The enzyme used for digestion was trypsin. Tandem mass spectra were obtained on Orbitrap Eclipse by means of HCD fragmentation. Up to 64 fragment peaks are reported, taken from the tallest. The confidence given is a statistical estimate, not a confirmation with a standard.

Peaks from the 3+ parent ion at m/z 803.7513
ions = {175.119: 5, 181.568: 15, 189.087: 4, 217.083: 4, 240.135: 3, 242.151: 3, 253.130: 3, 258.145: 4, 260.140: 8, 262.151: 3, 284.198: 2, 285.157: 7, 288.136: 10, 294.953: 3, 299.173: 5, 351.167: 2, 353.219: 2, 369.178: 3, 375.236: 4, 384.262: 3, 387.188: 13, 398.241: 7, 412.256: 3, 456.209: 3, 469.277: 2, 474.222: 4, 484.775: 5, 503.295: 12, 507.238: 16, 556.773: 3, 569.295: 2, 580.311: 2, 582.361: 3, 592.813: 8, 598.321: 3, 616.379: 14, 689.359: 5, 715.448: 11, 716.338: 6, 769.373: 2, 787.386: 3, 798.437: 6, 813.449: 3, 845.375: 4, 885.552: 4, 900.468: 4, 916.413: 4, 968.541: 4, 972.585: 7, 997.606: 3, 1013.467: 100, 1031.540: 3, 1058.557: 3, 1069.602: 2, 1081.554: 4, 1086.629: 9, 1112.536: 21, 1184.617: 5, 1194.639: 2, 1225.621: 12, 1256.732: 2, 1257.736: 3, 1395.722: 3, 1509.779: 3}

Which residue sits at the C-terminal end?
Arginine, symbol R.

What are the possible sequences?
SEK(ac)SLEALNK(ac)LVPAEC(cam)HLMR
Reliability: 90%
Alternatives: n/a

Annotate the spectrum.
175.12 y1, 845.38 y6, 916.41 y7, 1013.47 y8, 507.24 y8++, 1112.54 y9, 556.77 y9++, 1225.62 y10, 1395.72 y11, 1509.78 y12, 217.08 b2, 387.19 b3, 474.22 b4, 787.39 b7, 900.47 b8, 1184.62 b10, 592.81 b10++, 689.36 y11-H2O++, 369.18 b3-H2O, 456.21 b4-H2O, 569.30 b5-H2O, 769.37 b7-H2O, 189.09 a2, 240.14 int K(ac)S-H2O, 258.15 int K(ac)S, 284.20 int K(ac)L, 285.16 int NK(ac), 299.17 int ALN, 398.24 int LNK(ac), 469.28 int ALNK(ac)

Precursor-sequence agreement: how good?
Taking 803.7470 as the calculated m/z, the error equals +5.3 ppm.